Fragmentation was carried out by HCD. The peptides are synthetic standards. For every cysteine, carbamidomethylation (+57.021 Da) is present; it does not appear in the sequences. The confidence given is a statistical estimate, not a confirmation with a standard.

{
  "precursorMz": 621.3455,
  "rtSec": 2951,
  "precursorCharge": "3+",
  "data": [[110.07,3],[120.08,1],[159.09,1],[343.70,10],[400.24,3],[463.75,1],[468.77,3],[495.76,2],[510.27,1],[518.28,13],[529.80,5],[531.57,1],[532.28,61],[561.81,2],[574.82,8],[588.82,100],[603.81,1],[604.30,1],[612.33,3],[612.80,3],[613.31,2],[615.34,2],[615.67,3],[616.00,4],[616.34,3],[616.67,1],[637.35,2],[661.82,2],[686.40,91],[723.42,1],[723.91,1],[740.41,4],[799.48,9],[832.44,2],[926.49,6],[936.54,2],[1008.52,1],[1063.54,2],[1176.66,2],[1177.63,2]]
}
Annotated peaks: 110.07 H immonium; 120.08 F immonium; 159.09 W immonium; 343.70 y_6++; 400.24 y_7++; 463.75 b_7++; 468.77 y_8++; 532.28 b_8++; 561.81 y_9++; 588.82 b_9++; 615.34 p-H2O+++; 615.67 p-NH3+++; 637.35 b_10++; 686.40 y_6+; 723.42 y_12++; 723.91 y_12++ iso1; 740.41 b_6+; 799.48 y_7+; 926.49 b_7+; 936.54 y_8+; 1063.54 b_8+
Suggested sequence: MERPLIWHLPGLFPR
Reliability: fairly confident
Modifications: none | Chemical formula: C89H136N24O18S | Error: -2.1 ppm | Matched intensity: 84% | Cleavages seen: 6 of 14 | Observed mass: 1861.015 Da